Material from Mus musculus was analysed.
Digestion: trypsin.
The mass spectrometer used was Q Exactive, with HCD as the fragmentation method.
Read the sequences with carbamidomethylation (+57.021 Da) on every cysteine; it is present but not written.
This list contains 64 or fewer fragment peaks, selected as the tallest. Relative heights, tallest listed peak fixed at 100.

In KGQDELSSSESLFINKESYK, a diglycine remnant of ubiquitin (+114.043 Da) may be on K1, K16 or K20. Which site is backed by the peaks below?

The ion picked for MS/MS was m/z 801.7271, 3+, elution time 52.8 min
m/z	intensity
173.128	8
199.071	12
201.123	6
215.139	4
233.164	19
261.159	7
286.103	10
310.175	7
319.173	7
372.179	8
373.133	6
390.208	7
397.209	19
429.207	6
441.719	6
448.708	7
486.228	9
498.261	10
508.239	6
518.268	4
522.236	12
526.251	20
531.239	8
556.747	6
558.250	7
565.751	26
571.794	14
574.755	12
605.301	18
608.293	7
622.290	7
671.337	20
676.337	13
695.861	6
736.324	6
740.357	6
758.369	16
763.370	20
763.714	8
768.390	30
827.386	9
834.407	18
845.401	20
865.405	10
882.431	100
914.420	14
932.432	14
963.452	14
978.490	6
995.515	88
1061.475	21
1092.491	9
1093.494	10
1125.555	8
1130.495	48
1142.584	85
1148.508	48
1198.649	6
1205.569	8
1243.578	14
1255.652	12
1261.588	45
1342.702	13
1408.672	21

There is a fit between y2 at 310.175, y3 at 397.209 and y4 at 526.251 and K16, and none between y2 at 310.175, y3 at 397.209 and y4 at 526.251 and K20. When tested against y6 at 882.431, y7 at 995.515 and y8 at 1142.584, the placement at K16 holds and the placement at K1 does not. Modification site K16, peptide KGQDELSSSESLFINK(gg)ESYK.

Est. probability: 99%
Annotation: 173.128 int. LS-CO; 201.123 int. LS; 233.164 int. LF-CO; 261.159 int. LF; 310.175 y2; 373.133 int. QDE; 397.209 y3; 429.207 b4; 441.719 y6++; 486.228 int. NK(gg)E; 498.261 y7++; 508.239 y4-H2O; 522.236 b10-H2O++; 526.251 y4; 531.239 b10++; 558.250 b5; 565.751 b11-H2O++; 571.794 y8++; 574.755 b11++; 622.290 b12-H2O++; 671.337 b6; 740.357 b7-H2O; 758.369 b7; 768.390 y5; 827.386 b8-H2O; 845.401 b8; 865.405 y6-NH3; 882.431 y6; 914.420 b9-H2O; 932.432 b9; 978.490 y7-NH3; 995.515 y7; 1061.475 b10; 1125.555 y8-NH3; 1130.495 b11-H2O; 1142.584 y8; 1148.508 b11; 1243.578 b12-H2O; 1261.588 b12; 1342.702 y10; 1408.672 b13